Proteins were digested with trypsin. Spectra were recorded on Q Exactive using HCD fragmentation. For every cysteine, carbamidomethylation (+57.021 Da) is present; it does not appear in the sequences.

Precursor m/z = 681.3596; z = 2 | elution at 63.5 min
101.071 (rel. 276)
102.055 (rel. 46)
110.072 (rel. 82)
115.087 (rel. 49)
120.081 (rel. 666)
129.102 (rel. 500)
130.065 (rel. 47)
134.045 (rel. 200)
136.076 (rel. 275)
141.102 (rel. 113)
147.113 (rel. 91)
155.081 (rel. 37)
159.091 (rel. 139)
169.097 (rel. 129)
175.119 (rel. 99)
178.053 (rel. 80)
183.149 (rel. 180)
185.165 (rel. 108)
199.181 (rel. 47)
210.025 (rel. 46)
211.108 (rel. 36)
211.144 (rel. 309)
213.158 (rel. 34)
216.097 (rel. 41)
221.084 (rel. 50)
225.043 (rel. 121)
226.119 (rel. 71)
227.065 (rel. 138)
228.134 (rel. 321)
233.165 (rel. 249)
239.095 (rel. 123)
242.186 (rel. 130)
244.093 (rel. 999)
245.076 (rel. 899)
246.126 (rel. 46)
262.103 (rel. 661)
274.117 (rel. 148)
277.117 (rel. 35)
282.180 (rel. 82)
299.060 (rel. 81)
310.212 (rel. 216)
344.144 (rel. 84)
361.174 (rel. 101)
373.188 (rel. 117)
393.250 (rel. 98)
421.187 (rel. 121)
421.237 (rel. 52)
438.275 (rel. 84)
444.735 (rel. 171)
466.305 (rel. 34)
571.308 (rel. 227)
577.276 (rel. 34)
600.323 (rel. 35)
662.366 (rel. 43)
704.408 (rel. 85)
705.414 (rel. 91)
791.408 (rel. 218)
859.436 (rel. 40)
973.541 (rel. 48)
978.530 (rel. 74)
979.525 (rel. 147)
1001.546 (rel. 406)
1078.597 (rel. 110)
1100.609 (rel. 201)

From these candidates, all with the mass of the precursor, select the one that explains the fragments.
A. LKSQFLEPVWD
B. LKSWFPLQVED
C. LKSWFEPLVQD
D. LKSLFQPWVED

C (LKSWFEPLVQD).

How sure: 0.99
Ion assignments: imm(Q) 101.071; imm(E) 102.055; imm(F) 120.081; y1 134.045; imm(W) 159.091; int(PL-CO) 183.149; int(LV-CO) 185.165; int(PL) 211.144; int(LV) 213.158; int(VQ) 228.134; b2 242.186; y2-H2O 244.093; y2-NH3 245.076; int(SW-CO) 246.126; y2 262.103; int(SW) 274.117; int(FE) 277.117; int(PLV) 310.212; y3-NH3 344.144; y3 361.174; int(SWF) 421.187; b7²⁺ 444.735; y5 571.308; b5 662.366; b6 791.408; b8 1001.546; b9 1100.609